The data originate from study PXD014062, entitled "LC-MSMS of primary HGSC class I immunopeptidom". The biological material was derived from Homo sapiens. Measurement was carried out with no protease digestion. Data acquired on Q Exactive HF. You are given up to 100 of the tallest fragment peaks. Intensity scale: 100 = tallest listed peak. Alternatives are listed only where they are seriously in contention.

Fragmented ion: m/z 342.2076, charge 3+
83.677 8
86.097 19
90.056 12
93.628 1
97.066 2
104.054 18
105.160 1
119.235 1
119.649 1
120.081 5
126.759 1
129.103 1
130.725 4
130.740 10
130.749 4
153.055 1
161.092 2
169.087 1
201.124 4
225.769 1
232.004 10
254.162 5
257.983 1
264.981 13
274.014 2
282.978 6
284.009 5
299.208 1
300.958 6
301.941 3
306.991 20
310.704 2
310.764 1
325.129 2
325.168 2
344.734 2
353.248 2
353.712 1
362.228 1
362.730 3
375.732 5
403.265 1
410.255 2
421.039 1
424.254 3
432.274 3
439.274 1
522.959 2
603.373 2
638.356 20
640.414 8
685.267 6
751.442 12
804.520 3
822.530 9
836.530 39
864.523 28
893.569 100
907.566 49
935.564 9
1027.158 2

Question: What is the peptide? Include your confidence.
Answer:
* MPRPRLLAA | almost certain

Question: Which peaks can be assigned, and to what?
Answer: {"86.097": "immonium L/I", "90.056": "y1", "104.054": "immonium M", "161.092": "y2", "254.162": "int PR", "424.254": "b7-NH3^2", "638.356": "b5", "640.414": "y6", "751.442": "b6", "836.530": "a7", "864.523": "b7", "893.569": "y8", "907.566": "a8", "935.564": "b8"}

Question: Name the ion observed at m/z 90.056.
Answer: The ion y1 accounts for m/z 90.056: the last residue (A), charge 1+.

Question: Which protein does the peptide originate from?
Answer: Lactadherin (MFGE8, Q08431), residues 1 to 9.

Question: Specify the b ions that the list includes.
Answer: b5, b6, b7 and b8.